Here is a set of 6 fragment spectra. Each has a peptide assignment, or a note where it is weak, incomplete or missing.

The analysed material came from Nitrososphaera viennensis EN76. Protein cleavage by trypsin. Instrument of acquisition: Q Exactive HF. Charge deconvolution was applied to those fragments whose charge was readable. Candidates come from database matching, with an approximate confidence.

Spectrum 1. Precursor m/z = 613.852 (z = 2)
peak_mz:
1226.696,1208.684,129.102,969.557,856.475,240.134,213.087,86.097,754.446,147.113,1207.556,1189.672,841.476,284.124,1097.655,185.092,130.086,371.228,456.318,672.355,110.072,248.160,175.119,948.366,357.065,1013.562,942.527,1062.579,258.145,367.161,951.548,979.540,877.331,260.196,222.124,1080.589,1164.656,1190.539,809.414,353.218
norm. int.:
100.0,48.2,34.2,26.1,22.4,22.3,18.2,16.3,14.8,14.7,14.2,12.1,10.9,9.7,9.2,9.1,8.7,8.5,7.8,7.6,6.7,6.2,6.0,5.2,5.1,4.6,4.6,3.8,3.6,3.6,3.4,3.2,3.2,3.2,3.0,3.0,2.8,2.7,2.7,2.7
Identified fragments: none
Sequences that fit: not identified
Neutral mass: 1225.689 Da

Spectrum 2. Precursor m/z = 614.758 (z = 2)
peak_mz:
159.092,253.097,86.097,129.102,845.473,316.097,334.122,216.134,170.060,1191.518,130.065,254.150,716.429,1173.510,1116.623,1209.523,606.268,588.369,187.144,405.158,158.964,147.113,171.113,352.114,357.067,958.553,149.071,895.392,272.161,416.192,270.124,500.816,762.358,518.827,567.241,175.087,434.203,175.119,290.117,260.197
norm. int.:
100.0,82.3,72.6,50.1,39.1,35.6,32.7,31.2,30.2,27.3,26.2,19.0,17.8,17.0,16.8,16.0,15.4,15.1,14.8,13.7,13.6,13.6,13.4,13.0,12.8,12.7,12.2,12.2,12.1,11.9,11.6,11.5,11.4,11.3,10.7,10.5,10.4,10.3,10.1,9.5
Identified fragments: 352.114 (y2+ +W(+31.99)D); 567.241 (y4+ +SK); 895.392 (y7+ +AAW); 334.122 (b2+ +WM(+15.99)); 405.158 (b3+ +A); 270.124 (b2-CH4SO+); 290.117 (int M(+15.99)AA); 416.192 (int AAWS); 434.203 (int SKW(+31.99)); 159.092 (immonium W)
Sequences that fit:
- WM(+15.99)AAWSKW(+31.99)D (confidence 55%)
Neutral mass: 1227.501 Da

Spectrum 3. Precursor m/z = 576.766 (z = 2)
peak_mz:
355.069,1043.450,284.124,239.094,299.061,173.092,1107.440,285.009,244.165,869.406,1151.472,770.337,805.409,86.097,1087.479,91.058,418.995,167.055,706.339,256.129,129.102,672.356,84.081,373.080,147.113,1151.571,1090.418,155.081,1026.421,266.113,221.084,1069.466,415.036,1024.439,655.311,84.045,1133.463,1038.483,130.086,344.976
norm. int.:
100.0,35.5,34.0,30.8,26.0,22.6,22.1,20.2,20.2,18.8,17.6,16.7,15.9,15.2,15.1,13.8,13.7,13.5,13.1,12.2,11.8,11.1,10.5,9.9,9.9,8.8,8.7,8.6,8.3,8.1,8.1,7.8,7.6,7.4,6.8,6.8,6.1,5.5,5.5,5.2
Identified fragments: 147.113 (y1+ +K); 244.165 (y2+ +P); 655.311 (y5+ +TYM(+15.99)); 770.337 (y6+ +D); 869.406 (y7+ +V); 284.124 (b2+ +(+26.02)-EQ); 129.102 (y1-H2O+); 130.086 (y1-NH3+); 706.339 (y6-CH4SO+); 805.409 (y7-CH4SO+); 266.113 (b2-H2O+); 256.129 (a2+); 84.045 (immonium E-H2O); 84.081 (immonium K-NH3)
Sequences that fit:
- (+26.02)-EQVDTYM(+15.99)PK (confidence 85%)
Mods: an acetaldehyde adduct on the N-terminus and oxidation on M7
Protein's organism: Nitrososphaera viennensis
Neutral mass: 1151.517 Da

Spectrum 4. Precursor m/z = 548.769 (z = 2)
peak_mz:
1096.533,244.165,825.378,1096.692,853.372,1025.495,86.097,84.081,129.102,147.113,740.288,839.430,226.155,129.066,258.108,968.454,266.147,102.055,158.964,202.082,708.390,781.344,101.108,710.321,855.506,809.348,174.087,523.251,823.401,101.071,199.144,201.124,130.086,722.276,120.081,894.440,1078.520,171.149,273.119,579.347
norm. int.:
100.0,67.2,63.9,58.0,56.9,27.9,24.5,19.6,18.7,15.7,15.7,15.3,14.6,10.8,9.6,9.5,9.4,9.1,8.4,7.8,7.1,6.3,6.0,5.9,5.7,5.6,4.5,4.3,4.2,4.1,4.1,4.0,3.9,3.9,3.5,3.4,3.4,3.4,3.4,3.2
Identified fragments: 147.113 (y1+ +K); 244.165 (y2+ +P); 708.390 (y6+); 839.430 (y7+ +M); 1025.495 (y9+ +GE); 129.066 (b2+ +AG); 258.108 (b3+ +E); 740.288 (b7+); 853.372 (b8+ +L); 129.102 (y1-H2O+); 130.086 (y1-NH3+); 226.155 (y2-H2O+); 722.276 (b7-H2O+); 101.071 (a2+); 825.378 (a8+); 1096.533 (p+); 201.124 (int VT); 84.081 (immonium K-NH3); 86.097 (immonium L/I); 101.108 (immonium K); 102.055 (immonium E)
Sequences that fit:
- AGEMEVTLPK with a sodium ion in place of a proton (+21.982 Da) (unlocalised) (confidence 90%)
Protein's organism: Nitrososphaera viennensis
Neutral mass: 1095.523 Da

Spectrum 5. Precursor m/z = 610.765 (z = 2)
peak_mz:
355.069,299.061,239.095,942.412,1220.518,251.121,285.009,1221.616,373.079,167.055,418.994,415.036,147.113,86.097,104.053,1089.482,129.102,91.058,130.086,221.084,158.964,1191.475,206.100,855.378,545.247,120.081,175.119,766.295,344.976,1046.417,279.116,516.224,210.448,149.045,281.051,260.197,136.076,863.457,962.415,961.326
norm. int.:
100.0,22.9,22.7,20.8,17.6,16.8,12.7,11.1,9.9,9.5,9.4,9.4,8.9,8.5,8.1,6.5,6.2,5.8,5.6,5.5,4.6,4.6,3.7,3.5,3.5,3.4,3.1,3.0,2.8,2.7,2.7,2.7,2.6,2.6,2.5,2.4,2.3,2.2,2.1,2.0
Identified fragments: 147.113 (y1+ +K); 260.197 (y2+ +I); 855.378 (y8+); 942.412 (y9+ +S); 1089.482 (y10+ +F); 545.247 (y10++); 279.116 (b2+ +MF); 961.326 (b9+); 129.102 (y1-H2O+); 130.086 (y1-NH3+); 251.121 (a2+); 1220.518 (p+); 86.097 (immonium L/I); 104.053 (immonium M); 120.081 (immonium F)
Sequences that fit:
- MFSGDEQSGIK with a sodium ion in place of a proton (+21.982 Da) (unlocalised) (confidence 90%)
Protein's organism: Nitrososphaera viennensis
Neutral mass: 1219.515 Da

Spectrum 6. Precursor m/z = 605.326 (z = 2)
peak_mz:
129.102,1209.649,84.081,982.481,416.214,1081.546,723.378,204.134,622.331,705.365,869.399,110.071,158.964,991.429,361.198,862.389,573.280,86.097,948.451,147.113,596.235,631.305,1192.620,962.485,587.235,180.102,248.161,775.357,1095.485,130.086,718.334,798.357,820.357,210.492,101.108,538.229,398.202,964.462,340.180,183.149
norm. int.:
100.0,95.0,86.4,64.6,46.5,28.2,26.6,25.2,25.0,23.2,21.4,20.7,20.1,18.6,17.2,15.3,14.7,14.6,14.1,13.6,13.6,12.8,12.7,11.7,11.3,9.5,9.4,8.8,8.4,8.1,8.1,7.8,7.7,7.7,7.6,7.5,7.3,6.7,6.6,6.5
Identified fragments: 147.113 (y1+ +K); 248.161 (y2+ +T); 798.357 (y7+); 869.399 (y8+ +A); 982.481 (y9+ +I); 1081.546 (y10+ +V); 962.485 (b9+); 129.102 (y1-H2O+); 130.086 (y1-NH3+); 964.462 (y9-H2O+); 101.108 (a1+); 1209.649 (p+); 84.081 (immonium K-NH3); 86.097 (immonium L/I)
Sequences that fit:
- KVIAANVDETK with a sodium ion in place of a proton (+21.982 Da) (unlocalised) (confidence 90%)
Protein's organism: Nitrososphaera viennensis
Neutral mass: 1208.637 Da